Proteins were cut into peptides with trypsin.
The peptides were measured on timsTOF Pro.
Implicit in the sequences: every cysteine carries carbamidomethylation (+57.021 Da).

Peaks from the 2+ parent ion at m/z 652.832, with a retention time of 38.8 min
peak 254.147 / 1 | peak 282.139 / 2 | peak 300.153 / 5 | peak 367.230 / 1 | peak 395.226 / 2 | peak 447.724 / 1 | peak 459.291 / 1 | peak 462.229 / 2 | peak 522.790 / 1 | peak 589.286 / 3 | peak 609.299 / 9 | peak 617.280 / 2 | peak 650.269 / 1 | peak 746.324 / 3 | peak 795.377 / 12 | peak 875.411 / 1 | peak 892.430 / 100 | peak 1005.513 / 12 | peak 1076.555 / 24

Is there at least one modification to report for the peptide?
Negative.

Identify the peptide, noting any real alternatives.
1. EVALPWFWEK [0.99]

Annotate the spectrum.
b3+ = 300.15; b4-H2O+ = 395.23; y3+ = 462.23; y4+ = 609.30; internal-PWFW = 617.28; internal-PWFWE = 746.32; y5+ = 795.38; y6-NH3+ = 875.41; y6+ = 892.43; y7+ = 1005.51; y8+ = 1076.56

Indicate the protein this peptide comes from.
Elongation factor 1-gamma (PDIGIT_LOCUS9541, A0A9W4XWR3), residues 184 to 193.

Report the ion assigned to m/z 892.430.
The ion at m/z 892.430 is y6+, corresponding to the last 6 residues (PWFWEK), charge 1+.